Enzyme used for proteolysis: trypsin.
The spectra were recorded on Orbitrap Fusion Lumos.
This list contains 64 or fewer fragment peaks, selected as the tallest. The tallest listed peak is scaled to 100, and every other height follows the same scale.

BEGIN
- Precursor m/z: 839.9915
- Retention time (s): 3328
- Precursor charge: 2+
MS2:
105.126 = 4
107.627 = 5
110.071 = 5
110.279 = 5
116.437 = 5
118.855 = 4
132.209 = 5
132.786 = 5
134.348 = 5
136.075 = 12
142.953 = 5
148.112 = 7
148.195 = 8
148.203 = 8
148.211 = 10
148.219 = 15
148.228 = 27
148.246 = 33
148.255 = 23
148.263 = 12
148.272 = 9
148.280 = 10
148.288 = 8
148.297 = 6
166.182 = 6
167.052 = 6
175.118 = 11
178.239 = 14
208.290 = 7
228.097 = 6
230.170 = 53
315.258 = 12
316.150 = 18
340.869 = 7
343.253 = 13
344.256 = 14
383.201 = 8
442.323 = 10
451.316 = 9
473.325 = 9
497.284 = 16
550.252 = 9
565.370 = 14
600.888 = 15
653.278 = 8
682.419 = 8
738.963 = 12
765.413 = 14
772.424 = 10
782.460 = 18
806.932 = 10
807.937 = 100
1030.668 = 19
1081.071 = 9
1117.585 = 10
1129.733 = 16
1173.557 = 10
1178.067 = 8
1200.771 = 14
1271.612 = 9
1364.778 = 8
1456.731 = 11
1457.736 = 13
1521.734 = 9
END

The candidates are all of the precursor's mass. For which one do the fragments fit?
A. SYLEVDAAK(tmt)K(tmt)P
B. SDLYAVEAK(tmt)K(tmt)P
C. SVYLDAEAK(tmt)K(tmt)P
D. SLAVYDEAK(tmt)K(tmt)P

B; SDLYAVEAK(tmt)K(tmt)P. Compare the matched b and y ions: 2 for A, 11 for B, 3 for C and 3 for D.

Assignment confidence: near certain
Ion assignments: cleaved tag at 230.170 | y5+ at 1030.668 | b3+ at 316.150 | b10++ at 782.460 | y6+ at 1129.733 | y7++ at 600.888 | y7+ at 1200.771 | y6++ at 565.370 | y9++ at 738.963 | Imm-Y at 136.075 | y2+ at 473.325 | b5+ at 550.252 | y8++ at 682.419